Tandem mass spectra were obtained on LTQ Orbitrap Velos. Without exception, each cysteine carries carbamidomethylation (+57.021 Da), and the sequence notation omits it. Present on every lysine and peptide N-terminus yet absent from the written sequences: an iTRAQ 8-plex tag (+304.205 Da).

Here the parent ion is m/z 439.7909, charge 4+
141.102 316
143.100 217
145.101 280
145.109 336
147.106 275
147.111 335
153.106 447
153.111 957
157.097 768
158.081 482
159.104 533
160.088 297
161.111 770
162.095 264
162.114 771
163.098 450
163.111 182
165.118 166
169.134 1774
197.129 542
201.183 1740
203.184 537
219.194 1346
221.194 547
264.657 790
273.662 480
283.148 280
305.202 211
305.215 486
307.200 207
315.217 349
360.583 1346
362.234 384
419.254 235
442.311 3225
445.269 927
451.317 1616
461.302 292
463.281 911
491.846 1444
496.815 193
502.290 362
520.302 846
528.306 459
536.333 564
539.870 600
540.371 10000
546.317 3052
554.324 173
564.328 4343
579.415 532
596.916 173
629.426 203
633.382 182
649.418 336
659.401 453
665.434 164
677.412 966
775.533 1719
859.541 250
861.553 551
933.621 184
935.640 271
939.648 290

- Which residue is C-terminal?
  Lysine (K)

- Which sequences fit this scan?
  GTTIPVKK (prob. 99%)

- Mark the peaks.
  * 540.37 = y4(2+)
* 564.33 = b3
* 442.31 = y2(2+)
* 546.32 = b3-H2O
* 169.13 = int(PV-CO)
* 451.32 = y1
* 491.85 = y3(2+)
* 360.58 = y4(3+)
* 677.41 = b4
* 445.27 = b2-H2O
* 463.28 = b2
* 536.33 = a3
* 197.13 = int(PV)
* 305.22 = intact tag
* 659.40 = b4-H2O
* 362.23 = b1
* 649.42 = a4
* 629.43 = int(PVK)
* 596.92 = y5(2+)

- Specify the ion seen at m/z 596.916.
  Ion y5(2+) is the peak at m/z 596.916: the last 5 residues (IPVKK), charge 2+.

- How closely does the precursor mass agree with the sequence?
  Taking 439.7919 as the calculated m/z, the error equals -2.4 ppm.

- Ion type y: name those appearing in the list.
  y1, y2, y3, y4 and y5.